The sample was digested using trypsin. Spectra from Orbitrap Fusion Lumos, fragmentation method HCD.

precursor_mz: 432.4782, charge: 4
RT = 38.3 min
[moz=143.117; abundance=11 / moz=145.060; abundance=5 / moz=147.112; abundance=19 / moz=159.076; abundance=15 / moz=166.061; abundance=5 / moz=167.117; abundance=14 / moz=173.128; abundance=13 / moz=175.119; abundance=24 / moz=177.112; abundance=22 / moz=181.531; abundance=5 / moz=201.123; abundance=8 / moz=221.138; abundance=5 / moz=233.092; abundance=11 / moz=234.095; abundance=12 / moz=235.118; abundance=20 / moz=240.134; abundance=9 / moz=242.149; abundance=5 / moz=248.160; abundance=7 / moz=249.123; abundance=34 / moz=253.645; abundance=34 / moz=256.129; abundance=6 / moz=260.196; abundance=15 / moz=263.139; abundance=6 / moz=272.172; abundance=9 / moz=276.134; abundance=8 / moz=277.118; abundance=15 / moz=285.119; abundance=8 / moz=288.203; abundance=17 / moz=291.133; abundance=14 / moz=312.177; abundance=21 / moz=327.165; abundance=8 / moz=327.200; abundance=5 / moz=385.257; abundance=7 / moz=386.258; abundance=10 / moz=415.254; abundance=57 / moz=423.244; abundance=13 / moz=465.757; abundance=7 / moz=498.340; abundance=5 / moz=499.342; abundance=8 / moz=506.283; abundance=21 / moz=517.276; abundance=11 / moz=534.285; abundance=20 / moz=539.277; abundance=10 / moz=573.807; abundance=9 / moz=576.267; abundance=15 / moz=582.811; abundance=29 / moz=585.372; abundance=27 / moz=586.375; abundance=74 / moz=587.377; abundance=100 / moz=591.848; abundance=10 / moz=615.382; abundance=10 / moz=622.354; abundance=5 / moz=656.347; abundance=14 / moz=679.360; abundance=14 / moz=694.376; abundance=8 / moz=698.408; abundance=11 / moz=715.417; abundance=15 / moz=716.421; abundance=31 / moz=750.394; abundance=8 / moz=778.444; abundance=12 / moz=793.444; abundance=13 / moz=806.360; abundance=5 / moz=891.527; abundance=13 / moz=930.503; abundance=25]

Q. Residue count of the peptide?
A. 16 residues long.

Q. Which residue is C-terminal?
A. Lysine [K].

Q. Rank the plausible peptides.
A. SAGSLFPHHGTFEVIK
Assignment confidence: 99%

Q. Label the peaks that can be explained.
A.
y10²⁺: 582.811
y8: 930.503
y9²⁺: 534.285
y1: 147.112
y2: 260.196
b2: 159.076
y11²⁺: 656.347
y7: 793.444
y10-H2O²⁺: 573.807
b4-H2O: 285.119
y8²⁺: 465.757